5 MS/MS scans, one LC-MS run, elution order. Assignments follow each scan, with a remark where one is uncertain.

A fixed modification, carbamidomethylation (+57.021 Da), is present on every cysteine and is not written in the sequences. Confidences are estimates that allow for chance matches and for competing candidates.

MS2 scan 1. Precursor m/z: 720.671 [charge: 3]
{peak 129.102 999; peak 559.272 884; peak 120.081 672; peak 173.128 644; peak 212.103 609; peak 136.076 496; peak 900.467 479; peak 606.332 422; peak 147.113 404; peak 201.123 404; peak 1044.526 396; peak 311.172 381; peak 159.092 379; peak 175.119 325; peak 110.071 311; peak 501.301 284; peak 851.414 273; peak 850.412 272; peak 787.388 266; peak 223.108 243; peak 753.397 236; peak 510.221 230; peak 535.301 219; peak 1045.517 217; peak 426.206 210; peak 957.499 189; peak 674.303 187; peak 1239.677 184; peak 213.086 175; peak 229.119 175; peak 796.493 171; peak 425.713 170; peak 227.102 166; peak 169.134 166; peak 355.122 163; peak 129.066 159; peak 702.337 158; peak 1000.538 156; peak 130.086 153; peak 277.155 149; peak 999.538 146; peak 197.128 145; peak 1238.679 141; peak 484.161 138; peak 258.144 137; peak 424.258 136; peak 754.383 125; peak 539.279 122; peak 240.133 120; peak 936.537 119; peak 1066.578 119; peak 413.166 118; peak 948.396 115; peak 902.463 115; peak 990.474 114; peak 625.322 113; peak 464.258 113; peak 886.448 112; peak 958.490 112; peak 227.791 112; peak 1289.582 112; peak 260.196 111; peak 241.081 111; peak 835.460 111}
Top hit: QDQEVEEEKSGFFAAAFAR isolated at M+1, leaning, 80% or Q[+0.9840]DQEVEEEKSGFFAAAFAR, doubtful, 5%
Peak annotations for the first candidate:
{peak 129.102 999 "none"; peak 559.272 884 "none"; peak 120.081 672 "Imm-F"; peak 173.128 644 "none"; peak 212.103 609 "none"; peak 136.076 496 "none"; peak 900.467 479 "y_8+"; peak 606.332 422 "y_6+"; peak 147.113 404 "none"; peak 201.123 404 "none"; peak 1044.526 396 "y_10+"; peak 311.172 381 "none"; peak 159.092 379 "none"; peak 175.119 325 "y_1+"; peak 110.071 311 "none"; peak 501.301 284 "none"; peak 851.414 273 "none"; peak 850.412 272 "none"; peak 787.388 266 "none"; peak 223.108 243 "none"; peak 753.397 236 "y_7+"; peak 510.221 230 "none"; peak 535.301 219 "y_5+"; peak 1045.517 217 "none"; peak 426.206 210 "none"; peak 957.499 189 "y_9+"; peak 674.303 187 "none"; peak 1239.677 184 "none"; peak 213.086 175 "none"; peak 229.119 175 "none"; peak 796.493 171 "none"; peak 425.713 170 "none"; peak 227.102 166 "none"; peak 169.134 166 "none"; peak 355.122 163 "b_3-NH3+"; peak 129.066 159 "none"; peak 702.337 158 "none"; peak 1000.538 156 "none"; peak 130.086 153 "none"; peak 277.155 149 "none"; peak 999.538 146 "none"; peak 197.128 145 "none"; peak 1238.679 141 "none"; peak 484.161 138 "b_4-NH3+"; peak 258.144 137 "none"; peak 424.258 136 "none"; peak 754.383 125 "none"; peak 539.279 122 "none"; peak 240.133 120 "none"; peak 936.537 119 "none"; peak 1066.578 119 "none"; peak 413.166 118 "none"; peak 948.396 115 "none"; peak 902.463 115 "none"; peak 990.474 114 "none"; peak 625.322 113 "none"; peak 464.258 113 "y_4+"; peak 886.448 112 "none"; peak 958.490 112 "none"; peak 227.791 112 "none"; peak 1289.582 112 "none"; peak 260.196 111 "none"; peak 241.081 111 "none"; peak 835.460 111 "none"}

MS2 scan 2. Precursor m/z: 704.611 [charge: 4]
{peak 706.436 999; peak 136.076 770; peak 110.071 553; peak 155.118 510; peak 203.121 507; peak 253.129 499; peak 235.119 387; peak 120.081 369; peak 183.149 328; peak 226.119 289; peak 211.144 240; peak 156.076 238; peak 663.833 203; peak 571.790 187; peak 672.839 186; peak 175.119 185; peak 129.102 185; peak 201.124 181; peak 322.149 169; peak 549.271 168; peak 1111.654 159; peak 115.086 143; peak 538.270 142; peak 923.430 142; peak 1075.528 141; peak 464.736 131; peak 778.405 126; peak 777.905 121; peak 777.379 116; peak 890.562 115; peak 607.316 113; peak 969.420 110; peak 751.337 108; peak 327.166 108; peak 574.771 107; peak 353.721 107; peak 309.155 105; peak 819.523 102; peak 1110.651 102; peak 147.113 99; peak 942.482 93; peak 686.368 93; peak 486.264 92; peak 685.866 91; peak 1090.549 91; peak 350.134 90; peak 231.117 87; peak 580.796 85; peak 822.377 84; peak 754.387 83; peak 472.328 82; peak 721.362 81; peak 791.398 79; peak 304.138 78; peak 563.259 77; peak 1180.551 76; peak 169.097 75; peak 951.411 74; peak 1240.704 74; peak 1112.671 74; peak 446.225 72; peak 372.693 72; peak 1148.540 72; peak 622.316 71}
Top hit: SPHPTSALHFPATPILPQTASTYFPH, confident, 99%
Peak annotations:
{peak 706.436 999 "none"; peak 136.076 770 "Imm-Y"; peak 110.071 553 "Imm-H"; peak 155.118 510 "none"; peak 203.121 507 "none"; peak 253.129 499 "y_2+"; peak 235.119 387 "y_2-H2O+"; peak 120.081 369 "Imm-F"; peak 183.149 328 "none"; peak 226.119 289 "none"; peak 211.144 240 "none"; peak 156.076 238 "y_1+"; peak 663.833 203 "b_13-H2O++"; peak 571.790 187 "none"; peak 672.839 186 "b_13++"; peak 175.119 185 "none"; peak 129.102 185 "none"; peak 201.124 181 "none"; peak 322.149 169 "b_3+"; peak 549.271 168 "none"; peak 1111.654 159 "none"; peak 115.086 143 "none"; peak 538.270 142 "b_10++"; peak 923.430 142 "y_8+"; peak 1075.528 141 "b_10+"; peak 464.736 131 "b_9++"; peak 778.405 126 "b_15++ 13C"; peak 777.905 121 "b_15++"; peak 777.379 116 "none"; peak 890.562 115 "none"; peak 607.316 113 "internal PTSALH"; peak 969.420 110 "none"; peak 751.337 108 "y_6+"; peak 327.166 108 "internal PQT"; peak 574.771 107 "y_10++"; peak 353.721 107 "none"; peak 309.155 105 "internal PQT-H2O"; peak 819.523 102 "none"; peak 1110.651 102 "none"; peak 147.113 99 "none"; peak 942.482 93 "none"; peak 686.368 93 "none"; peak 486.264 92 "none"; peak 685.866 91 "none"; peak 1090.549 91 "none"; peak 350.134 90 "none"; peak 231.117 87 "none"; peak 580.796 85 "none"; peak 822.377 84 "y_7+"; peak 754.387 83 "none"; peak 472.328 82 "none"; peak 721.362 81 "b_14++"; peak 791.398 79 "b_8+"; peak 304.138 78 "b_3-H2O+"; peak 563.259 77 "y_4+"; peak 1180.551 76 "none"; peak 169.097 75 "none"; peak 951.411 74 "none"; peak 1240.704 74 "none"; peak 1112.671 74 "none"; peak 446.225 72 "none"; peak 372.693 72 "none"; peak 1148.540 72 "y_10+"; peak 622.316 71 "b_12++"}

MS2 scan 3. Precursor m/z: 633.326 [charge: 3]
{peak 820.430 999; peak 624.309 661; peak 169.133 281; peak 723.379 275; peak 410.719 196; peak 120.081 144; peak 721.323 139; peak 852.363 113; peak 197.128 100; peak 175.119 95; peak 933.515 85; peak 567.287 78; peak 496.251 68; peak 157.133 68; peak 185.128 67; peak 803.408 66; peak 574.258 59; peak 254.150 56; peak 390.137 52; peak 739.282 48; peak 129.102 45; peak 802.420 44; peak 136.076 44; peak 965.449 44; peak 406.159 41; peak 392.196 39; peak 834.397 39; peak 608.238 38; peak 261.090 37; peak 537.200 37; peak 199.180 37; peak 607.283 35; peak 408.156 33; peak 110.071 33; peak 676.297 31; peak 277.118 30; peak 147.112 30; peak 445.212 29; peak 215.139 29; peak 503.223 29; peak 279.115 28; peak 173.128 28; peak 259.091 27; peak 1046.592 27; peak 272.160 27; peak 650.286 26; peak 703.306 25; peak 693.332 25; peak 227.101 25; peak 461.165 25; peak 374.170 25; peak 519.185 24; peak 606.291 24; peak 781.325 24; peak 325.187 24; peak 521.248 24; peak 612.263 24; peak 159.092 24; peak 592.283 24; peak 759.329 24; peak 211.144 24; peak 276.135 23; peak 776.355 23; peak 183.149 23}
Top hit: LAMQ[+0.9840]EFMILPVGASSFR, confident, 98%
Peak annotations:
{peak 820.430 999 "y_8+"; peak 624.309 661 "y_6+"; peak 169.133 281 "internal PV-CO"; peak 723.379 275 "y_7+"; peak 410.719 196 "y_8++"; peak 120.081 144 "Imm-F"; peak 721.323 139 "b_6+"; peak 852.363 113 "b_7+"; peak 197.128 100 "internal PV"; peak 175.119 95 "y_1+"; peak 933.515 85 "y_9+"; peak 567.287 78 "y_5+"; peak 496.251 68 "y_4+"; peak 157.133 68 "a_2+"; peak 185.128 67 "b_2+"; peak 803.408 66 "y_8-NH3+"; peak 574.258 59 "b_5+"; peak 254.150 56 "internal PVG"; peak 390.137 52 "none"; peak 739.282 48 "none"; peak 129.102 45 "none"; peak 802.420 44 "y_8-H2O+"; peak 136.076 44 "none"; peak 965.449 44 "b_8+"; peak 406.159 41 "internal Q[+0.9840]EF"; peak 392.196 39 "y_3-NH3+"; peak 834.397 39 "none"; peak 608.238 38 "none"; peak 261.090 37 "internal MQ[+0.9840]"; peak 537.200 37 "internal MQ[+0.9840]EF"; peak 199.180 37 "none"; peak 607.283 35 "y_6-NH3+"; peak 408.156 33 "internal EFM"; peak 110.071 33 "none"; peak 676.297 31 "none"; peak 277.118 30 "internal EF"; peak 147.112 30 "none"; peak 445.212 29 "b_4+"; peak 215.139 29 "none"; peak 503.223 29 "none"; peak 279.115 28 "internal FM"; peak 173.128 28 "none"; peak 259.091 27 "internal Q[+0.9840]E"; peak 1046.592 27 "y_10+"; peak 272.160 27 "none"; peak 650.286 26 "none"; peak 703.306 25 "b_6-H2O+"; peak 693.332 25 "a_6+"; peak 227.101 25 "none"; peak 461.165 25 "none"; peak 374.170 25 "none"; peak 519.185 24 "none"; peak 606.291 24 "none"; peak 781.325 24 "none"; peak 325.187 24 "internal PVGA"; peak 521.248 24 "none"; peak 612.263 24 "none"; peak 159.092 24 "none"; peak 592.283 24 "none"; peak 759.329 24 "none"; peak 211.144 24 "internal LP"; peak 276.135 23 "none"; peak 776.355 23 "none"; peak 183.149 23 "internal LP-CO"}

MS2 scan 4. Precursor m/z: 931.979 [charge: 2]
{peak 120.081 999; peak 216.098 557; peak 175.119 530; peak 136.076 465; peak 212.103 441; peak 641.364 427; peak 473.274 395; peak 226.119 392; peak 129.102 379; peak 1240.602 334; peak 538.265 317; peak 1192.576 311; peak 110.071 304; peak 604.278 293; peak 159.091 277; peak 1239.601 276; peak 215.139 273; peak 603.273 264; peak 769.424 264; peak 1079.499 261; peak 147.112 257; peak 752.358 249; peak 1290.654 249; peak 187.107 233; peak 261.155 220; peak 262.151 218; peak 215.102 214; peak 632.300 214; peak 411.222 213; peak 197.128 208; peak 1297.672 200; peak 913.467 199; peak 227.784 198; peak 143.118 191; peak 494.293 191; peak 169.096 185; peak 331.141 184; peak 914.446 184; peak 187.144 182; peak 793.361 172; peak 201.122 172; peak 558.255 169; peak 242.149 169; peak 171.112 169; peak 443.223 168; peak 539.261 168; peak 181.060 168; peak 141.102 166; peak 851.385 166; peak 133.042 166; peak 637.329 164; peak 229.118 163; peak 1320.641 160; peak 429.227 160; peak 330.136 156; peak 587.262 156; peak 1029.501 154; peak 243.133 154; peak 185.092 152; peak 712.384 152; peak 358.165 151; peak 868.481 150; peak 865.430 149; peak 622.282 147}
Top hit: DVLTLQLEVLMETDSR isolated at M+1, confident, 99%
Peak annotations:
{peak 120.081 999 "none"; peak 216.098 557 "none"; peak 175.119 530 "y_1+"; peak 136.076 465 "none"; peak 212.103 441 "none"; peak 641.364 427 "none"; peak 473.274 395 "none"; peak 226.119 392 "none"; peak 129.102 379 "none"; peak 1240.602 334 "none"; peak 538.265 317 "none"; peak 1192.576 311 "y_10+"; peak 110.071 304 "none"; peak 604.278 293 "none"; peak 159.091 277 "none"; peak 1239.601 276 "none"; peak 215.139 273 "none"; peak 603.273 264 "none"; peak 769.424 264 "none"; peak 1079.499 261 "y_9+"; peak 147.112 257 "none"; peak 752.358 249 "none"; peak 1290.654 249 "none"; peak 187.107 233 "a_2+"; peak 261.155 220 "none"; peak 262.151 218 "y_2+"; peak 215.102 214 "b_2+"; peak 632.300 214 "none"; peak 411.222 213 "b_4-H2O+"; peak 197.128 208 "none"; peak 1297.672 200 "none"; peak 913.467 199 "none"; peak 227.784 198 "none"; peak 143.118 191 "none"; peak 494.293 191 "none"; peak 169.096 185 "none"; peak 331.141 184 "none"; peak 914.446 184 "none"; peak 187.144 182 "none"; peak 793.361 172 "none"; peak 201.122 172 "none"; peak 558.255 169 "none"; peak 242.149 169 "none"; peak 171.112 169 "none"; peak 443.223 168 "none"; peak 539.261 168 "none"; peak 181.060 168 "none"; peak 141.102 166 "none"; peak 851.385 166 "y_7+"; peak 133.042 166 "none"; peak 637.329 164 "none"; peak 229.118 163 "none"; peak 1320.641 160 "y_11+"; peak 429.227 160 "b_4+"; peak 330.136 156 "none"; peak 587.262 156 "none"; peak 1029.501 154 "none"; peak 243.133 154 "none"; peak 185.092 152 "none"; peak 712.384 152 "none"; peak 358.165 151 "none"; peak 868.481 150 "none"; peak 865.430 149 "none"; peak 622.282 147 "none"}

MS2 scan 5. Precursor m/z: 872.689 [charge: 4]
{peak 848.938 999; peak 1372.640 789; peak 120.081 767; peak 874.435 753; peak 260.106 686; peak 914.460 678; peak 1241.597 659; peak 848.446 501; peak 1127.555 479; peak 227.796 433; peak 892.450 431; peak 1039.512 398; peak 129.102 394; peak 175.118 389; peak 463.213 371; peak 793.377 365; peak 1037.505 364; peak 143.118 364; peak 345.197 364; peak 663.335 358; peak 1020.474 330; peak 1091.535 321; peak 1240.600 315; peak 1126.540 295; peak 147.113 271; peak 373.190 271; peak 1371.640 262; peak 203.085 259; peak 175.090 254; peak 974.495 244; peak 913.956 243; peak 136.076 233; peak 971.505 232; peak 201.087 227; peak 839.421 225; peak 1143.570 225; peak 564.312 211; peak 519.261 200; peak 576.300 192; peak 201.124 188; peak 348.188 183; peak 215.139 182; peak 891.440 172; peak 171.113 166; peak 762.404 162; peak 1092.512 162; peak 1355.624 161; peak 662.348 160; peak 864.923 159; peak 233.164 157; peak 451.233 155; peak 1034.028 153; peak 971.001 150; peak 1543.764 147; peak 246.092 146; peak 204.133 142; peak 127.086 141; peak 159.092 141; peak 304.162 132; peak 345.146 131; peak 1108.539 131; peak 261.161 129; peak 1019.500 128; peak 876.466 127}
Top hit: TIGTKPVAHIDQFTADMLGSAELAEEVSLN[+0.9840]GSGK, fairly confident, 90%
Peak annotations:
{peak 848.938 999 "none"; peak 1372.640 789 "none"; peak 120.081 767 "Imm-F"; peak 874.435 753 "none"; peak 260.106 686 "none"; peak 914.460 678 "none"; peak 1241.597 659 "none"; peak 848.446 501 "b_16++"; peak 1127.555 479 "none"; peak 227.796 433 "none"; peak 892.450 431 "none"; peak 1039.512 398 "none"; peak 129.102 394 "y_1-H2O+"; peak 175.118 389 "none"; peak 463.213 371 "y_5+"; peak 793.377 365 "none"; peak 1037.505 364 "none"; peak 143.118 364 "none"; peak 345.197 364 "none"; peak 663.335 358 "y_7+"; peak 1020.474 330 "y_10+"; peak 1091.535 321 "y_11+"; peak 1240.600 315 "none"; peak 1126.540 295 "none"; peak 147.113 271 "y_1+"; peak 373.190 271 "y_8-NH3++"; peak 1371.640 262 "none"; peak 203.085 259 "none"; peak 175.090 254 "none"; peak 974.495 244 "none"; peak 913.956 243 "b_17++"; peak 136.076 233 "none"; peak 971.505 232 "none"; peak 201.087 227 "none"; peak 839.421 225 "b_16-H2O++"; peak 1143.570 225 "none"; peak 564.312 211 "none"; peak 519.261 200 "none"; peak 576.300 192 "y_6+"; peak 201.124 188 "none"; peak 348.188 183 "y_4+"; peak 215.139 182 "b_2+"; peak 891.440 172 "y_9+"; peak 171.113 166 "none"; peak 762.404 162 "y_8+"; peak 1092.512 162 "none"; peak 1355.624 161 "none"; peak 662.348 160 "none"; peak 864.923 159 "none"; peak 233.164 157 "none"; peak 451.233 155 "none"; peak 1034.028 153 "b_20-NH3++"; peak 971.001 150 "none"; peak 1543.764 147 "none"; peak 246.092 146 "none"; peak 204.133 142 "y_2+"; peak 127.086 141 "none"; peak 159.092 141 "none"; peak 304.162 132 "none"; peak 345.146 131 "none"; peak 1108.539 131 "none"; peak 261.161 129 "none"; peak 1019.500 128 "none"; peak 876.466 127 "none"}

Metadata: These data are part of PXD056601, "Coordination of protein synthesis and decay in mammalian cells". The material is from Mus musculus. Protein cleavage by trypsin. Precursors were fragmented using HCD; instrument: Orbitrap Exploris 480.